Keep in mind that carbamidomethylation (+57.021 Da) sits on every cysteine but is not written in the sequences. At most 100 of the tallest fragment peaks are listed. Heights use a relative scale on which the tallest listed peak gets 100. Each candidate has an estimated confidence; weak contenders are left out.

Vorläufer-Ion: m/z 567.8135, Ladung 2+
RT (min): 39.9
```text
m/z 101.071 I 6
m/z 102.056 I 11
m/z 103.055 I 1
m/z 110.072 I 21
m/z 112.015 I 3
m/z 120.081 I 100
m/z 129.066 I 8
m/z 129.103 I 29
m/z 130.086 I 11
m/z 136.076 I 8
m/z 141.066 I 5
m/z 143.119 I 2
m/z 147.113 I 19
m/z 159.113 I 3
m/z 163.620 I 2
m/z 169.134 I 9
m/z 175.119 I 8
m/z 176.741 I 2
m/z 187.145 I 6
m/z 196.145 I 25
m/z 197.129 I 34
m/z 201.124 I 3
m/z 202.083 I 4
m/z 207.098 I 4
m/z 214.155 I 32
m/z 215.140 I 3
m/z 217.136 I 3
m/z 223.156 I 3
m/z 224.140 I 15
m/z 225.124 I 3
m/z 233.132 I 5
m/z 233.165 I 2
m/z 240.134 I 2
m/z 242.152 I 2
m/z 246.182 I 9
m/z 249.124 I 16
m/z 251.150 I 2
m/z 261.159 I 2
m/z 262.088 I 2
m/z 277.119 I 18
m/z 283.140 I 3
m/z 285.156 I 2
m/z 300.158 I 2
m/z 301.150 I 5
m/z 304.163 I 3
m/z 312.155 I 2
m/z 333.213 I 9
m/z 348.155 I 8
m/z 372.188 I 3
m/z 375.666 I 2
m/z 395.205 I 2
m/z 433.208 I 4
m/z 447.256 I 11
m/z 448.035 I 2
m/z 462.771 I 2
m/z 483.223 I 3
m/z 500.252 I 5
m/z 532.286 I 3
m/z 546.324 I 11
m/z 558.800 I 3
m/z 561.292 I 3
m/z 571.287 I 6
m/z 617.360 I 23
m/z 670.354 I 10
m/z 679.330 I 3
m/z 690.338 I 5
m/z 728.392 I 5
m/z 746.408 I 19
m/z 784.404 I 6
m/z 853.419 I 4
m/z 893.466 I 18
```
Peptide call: QLFEAVNSVK
Probability: 99%
Modifications: none
Molecular formula: C51H83N13O16
Calculated monoisotopic mass: 1133.6081 Da
Mass error: +3.9 ppm
Explained intensity: 67%
Cleavages seen: 8 of 9
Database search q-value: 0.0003
Source protein: Cation efflux (TPE_0014, S5ZJ22)
Neutral mass: 1133.612 Da
Order not shown by the fragments: Q1-L2
Labelled peaks: a1 = 101.071, immonium E = 102.056, immonium F = 120.081, y1-H2O = 129.103, y1-NH3 = 130.086, y1 = 147.113, internal NS = 202.083, a2 = 214.155, b2-H2O = 224.140, b2-NH3 = 225.124, internal LF-CO = 233.165, b2 = 242.152, y2 = 246.182, internal FE-CO = 249.124, internal LF = 261.159, internal FE = 277.119, internal VNS-H2O = 283.140, internal AVN = 285.156, internal VNS = 301.150, y3 = 333.213, internal FEA = 348.155, b3-NH3 = 372.188, y4 = 447.256, b4-H2O = 500.252, y5 = 546.324, parent-H2O 2+ = 558.800, b5-H2O = 571.287, y6 = 617.360, b6-H2O = 670.354, y7-H2O = 728.392, y7 = 746.408, b7-H2O = 784.404, y8 = 893.466

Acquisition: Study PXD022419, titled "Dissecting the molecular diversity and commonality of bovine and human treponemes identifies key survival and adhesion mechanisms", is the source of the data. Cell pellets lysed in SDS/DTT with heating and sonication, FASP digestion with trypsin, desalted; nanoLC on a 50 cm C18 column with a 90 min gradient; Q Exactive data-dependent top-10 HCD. Conditions of this sample: organism: Treponema pedis; material: cell pellet. Digestion enzyme: trypsin. Instrument | Q Exactive.